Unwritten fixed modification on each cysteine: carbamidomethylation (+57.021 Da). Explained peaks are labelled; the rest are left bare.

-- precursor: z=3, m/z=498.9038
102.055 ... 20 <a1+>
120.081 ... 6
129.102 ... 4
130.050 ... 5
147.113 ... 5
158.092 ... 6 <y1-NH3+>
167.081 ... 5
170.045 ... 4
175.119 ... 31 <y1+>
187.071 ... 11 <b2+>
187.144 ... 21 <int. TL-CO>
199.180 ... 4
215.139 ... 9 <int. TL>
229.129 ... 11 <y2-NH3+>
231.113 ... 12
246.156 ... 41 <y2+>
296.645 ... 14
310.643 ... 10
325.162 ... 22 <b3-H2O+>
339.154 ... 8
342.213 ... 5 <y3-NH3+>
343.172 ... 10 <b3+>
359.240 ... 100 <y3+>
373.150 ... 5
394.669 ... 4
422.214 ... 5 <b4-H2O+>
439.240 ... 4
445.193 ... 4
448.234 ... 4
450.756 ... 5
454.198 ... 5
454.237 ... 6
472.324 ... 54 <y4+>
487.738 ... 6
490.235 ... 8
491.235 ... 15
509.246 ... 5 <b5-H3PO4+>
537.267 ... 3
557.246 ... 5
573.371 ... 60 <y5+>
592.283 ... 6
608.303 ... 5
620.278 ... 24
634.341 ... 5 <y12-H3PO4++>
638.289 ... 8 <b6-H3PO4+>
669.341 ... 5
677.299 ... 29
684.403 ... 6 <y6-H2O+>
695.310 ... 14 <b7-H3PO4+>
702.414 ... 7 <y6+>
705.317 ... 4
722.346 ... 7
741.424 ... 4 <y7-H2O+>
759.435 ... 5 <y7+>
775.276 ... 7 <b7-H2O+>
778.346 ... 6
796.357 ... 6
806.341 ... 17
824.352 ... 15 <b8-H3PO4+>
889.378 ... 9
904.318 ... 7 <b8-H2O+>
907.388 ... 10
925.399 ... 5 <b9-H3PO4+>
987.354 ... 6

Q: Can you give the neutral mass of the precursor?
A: With 1.00728 as the proton mass, (m/z − 1.00728) × 3 = 1493.690 Da.

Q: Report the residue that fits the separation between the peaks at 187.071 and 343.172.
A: The gap is 156.101, which matches arginine (R), residue mass 156.101.

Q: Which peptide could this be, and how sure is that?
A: EGRPS(ph)EGETLIAR
Conf.: 0.99

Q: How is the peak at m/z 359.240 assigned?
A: Ion y3+ is the peak at m/z 359.240: the last 3 residues (IAR), charge 1+.

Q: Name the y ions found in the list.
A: y1, y2, y3, y4, y5, y6 and y7.